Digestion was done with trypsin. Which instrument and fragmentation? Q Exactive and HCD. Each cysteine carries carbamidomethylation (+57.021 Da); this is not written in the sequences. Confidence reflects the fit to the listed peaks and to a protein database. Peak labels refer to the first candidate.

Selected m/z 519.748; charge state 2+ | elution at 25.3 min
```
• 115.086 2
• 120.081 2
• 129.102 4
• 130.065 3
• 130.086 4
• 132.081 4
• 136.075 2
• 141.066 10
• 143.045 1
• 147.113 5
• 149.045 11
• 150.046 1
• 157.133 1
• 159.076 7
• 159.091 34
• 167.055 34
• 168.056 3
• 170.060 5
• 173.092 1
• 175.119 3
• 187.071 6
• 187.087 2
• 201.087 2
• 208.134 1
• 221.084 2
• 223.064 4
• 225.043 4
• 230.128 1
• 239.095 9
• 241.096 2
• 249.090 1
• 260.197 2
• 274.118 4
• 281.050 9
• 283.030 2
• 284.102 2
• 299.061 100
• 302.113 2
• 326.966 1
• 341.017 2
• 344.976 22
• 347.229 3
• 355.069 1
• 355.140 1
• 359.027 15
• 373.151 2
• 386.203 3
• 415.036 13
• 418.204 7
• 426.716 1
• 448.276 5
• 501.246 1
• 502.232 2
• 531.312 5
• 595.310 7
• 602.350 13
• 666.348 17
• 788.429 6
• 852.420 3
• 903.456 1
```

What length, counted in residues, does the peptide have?
9 residues in total.

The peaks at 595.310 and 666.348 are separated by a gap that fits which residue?
The difference is 71.038, which corresponds to alanine (A), residue mass 71.037.

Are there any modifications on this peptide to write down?
Yes. On the peptide: oxidation on M5.

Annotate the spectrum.
147.113	y1
260.197	y2
347.229	y3
448.276	y4
595.310	y5
666.348	y6
852.420	y7
426.716	y7^2+
187.071	b2
373.151	b3
129.102	y1-H2O
130.086	y1-NH3
531.312	y5-CH4SO
602.350	y6-CH4SO
788.429	y7-CH4SO
418.204	y7-NH3^2+
903.456	y8-CH4SO
355.140	b3-H2O
159.076	a2
159.091	immonium W

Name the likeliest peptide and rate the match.
ADWAM[Oxidation]TSLK 90%

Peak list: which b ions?
b2 and b3.

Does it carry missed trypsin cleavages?
No.

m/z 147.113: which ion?
The ion y1 gives the peak at m/z 147.113; it corresponds to the last residue (K), charge 1+.

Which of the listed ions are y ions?
y1, y2, y3, y4, y5, y6 and y7.